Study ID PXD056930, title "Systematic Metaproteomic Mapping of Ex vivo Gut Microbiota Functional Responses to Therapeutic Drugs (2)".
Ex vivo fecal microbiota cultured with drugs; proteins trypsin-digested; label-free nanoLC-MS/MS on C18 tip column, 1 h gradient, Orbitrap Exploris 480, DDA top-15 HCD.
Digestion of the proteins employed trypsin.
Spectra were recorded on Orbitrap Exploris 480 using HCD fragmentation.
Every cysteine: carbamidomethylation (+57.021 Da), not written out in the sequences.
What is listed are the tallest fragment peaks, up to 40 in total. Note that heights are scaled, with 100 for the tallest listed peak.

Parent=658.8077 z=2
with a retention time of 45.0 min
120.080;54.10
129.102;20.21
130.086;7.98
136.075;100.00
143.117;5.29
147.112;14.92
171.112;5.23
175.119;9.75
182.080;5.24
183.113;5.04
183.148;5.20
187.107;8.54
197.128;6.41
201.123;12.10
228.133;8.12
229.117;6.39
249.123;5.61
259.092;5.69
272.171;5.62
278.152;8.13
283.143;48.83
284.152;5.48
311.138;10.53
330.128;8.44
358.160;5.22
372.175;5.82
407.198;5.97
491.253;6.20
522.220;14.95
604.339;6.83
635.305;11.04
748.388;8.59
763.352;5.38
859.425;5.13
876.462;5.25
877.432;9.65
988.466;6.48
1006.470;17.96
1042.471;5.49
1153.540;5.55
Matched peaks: y1+ +K (147.112), y2+ +M (278.152), y3+ +E (407.198), y4+ +D (522.220), y5+ +I (635.305), y6+ +L (748.388), y7+ +E (877.432), y8+ +E (1006.470), y9+ +F (1153.540), b2+ +YF (311.138), y1-H2O+ (129.102), y1-NH3+ (130.086), y7-H2O+ (859.425), y8-H2O+ (988.466), a2+ (283.143), internal ID-CO (201.123), internal ID (229.117), internal EE (259.092), internal IDE (358.160), internal EEL (372.175), imm F (120.080), imm Y (136.075)
Leading candidate: YFEELIDEMK
Certainty: almost certain, 99%
Chemical formula: C60H89N11O20S | Mass error: +0.2 ppm | Order not shown by the fragments: none